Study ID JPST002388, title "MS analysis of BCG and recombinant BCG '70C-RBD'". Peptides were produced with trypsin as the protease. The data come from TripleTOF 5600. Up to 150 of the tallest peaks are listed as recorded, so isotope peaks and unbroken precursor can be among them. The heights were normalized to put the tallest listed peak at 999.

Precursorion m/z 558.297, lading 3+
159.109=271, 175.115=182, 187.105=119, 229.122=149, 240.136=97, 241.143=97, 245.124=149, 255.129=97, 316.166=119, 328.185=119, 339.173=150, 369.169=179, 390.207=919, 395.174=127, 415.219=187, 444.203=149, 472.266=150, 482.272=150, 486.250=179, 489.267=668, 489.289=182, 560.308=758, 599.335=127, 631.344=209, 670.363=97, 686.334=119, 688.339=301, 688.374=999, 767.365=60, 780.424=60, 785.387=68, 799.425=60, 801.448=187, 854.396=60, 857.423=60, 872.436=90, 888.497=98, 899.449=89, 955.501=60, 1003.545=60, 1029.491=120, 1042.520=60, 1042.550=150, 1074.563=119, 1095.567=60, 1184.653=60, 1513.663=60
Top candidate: SVVEALADSLGAAVGASR
Certainty: 0.99
Molecular formula: C70H121N21O26; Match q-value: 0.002; Termini: one end was not made by the enzyme; Residues the ladder does not order: S1-V2, V3-E4, G15-S17
Peaks accounted for:
159.109: a2
175.115: y1
187.105: b2
245.124: y2-NH3
316.166: y3-NH3
328.185: internal VVE
390.207: y4
415.219: b4
472.266: y5-NH3
486.250: b5
489.267: y5
560.308: y6
599.335: b6
631.344: y7
670.363: b7
688.374: y8
767.365: b8-H2O
785.387: b8
801.448: y9
854.396: b9-H2O
872.436: b9
888.497: y10
1003.545: y11
1042.550: b11
1074.563: y12
1095.567: b12-H2O
1184.653: b13